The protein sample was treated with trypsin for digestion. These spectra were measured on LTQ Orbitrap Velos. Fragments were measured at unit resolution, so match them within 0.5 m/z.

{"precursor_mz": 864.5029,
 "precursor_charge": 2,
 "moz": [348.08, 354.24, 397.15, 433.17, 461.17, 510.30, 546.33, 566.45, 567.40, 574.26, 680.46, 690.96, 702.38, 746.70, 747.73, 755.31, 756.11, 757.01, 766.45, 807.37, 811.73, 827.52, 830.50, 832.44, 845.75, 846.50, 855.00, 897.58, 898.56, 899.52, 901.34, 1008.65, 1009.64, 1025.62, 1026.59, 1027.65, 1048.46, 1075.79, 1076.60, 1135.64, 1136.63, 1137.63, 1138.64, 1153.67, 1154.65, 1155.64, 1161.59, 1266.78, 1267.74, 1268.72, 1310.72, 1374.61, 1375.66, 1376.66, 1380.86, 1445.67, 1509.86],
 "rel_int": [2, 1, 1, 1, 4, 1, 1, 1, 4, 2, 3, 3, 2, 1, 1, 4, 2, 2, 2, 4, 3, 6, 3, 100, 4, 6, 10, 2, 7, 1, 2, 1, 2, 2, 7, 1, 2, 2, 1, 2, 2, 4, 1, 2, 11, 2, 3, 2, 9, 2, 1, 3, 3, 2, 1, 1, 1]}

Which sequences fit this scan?
AM[Oxidation]EIIQQAFINVAK[Label:2H(4)]K[Label:2H(4)] [99%]

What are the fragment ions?
mz,ion
1154.65,y10
855.00,precursor-H2O 2+
1267.74,y11
898.56,y8
1026.59,y9
827.52,y7
567.40,y5
461.17,b4
1137.63,y10-NH3
680.46,y6
830.50,b7
1161.59,b10
690.96,y12 2+
1374.61,b12
901.34,b8
1155.64,y10 iso1
574.26,b5
348.08,b3
1048.46,b9
1009.64,y9-NH3
1268.72,y11 iso1
1445.67,b13
1027.65,y9 iso1
354.24,y3
1138.64,y10-NH3 iso1
899.52,y8 iso1